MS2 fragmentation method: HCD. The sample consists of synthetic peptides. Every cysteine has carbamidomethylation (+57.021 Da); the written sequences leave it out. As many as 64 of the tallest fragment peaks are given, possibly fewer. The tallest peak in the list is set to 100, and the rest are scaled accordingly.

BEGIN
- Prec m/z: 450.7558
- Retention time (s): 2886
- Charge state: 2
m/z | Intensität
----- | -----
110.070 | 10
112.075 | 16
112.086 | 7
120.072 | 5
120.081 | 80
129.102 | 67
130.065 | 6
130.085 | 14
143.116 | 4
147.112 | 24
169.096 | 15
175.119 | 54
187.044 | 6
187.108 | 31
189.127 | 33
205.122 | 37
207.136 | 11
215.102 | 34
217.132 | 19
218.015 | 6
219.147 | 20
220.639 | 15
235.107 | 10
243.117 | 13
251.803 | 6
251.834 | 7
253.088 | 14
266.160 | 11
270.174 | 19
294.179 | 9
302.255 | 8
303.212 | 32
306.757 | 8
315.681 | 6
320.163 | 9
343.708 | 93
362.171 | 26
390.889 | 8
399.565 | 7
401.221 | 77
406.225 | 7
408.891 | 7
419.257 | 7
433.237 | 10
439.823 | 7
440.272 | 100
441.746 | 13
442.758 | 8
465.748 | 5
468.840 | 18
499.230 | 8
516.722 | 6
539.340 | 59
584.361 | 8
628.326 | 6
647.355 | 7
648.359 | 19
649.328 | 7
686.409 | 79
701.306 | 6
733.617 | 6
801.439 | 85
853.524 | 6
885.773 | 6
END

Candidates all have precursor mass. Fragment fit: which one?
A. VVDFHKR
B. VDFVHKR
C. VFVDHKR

Choice B, VDFVHKR. b and y ion matches: 6 for A, 11 for B and 5 for C.

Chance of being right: 0.99
Fragment annotation:
y3: 440.272
y5²⁺: 343.708
y6: 801.439
imm(F): 120.081
y5: 686.409
y6²⁺: 401.221
y4: 539.340
y1: 175.119
b2: 215.102
y2: 303.212
a2: 187.108
b3: 362.171
y4²⁺: 270.174
parent-H2O²⁺: 441.746
int. HK: 266.160
imm(H): 110.070
int. DFVH: 499.230
imm(R-NH3): 112.086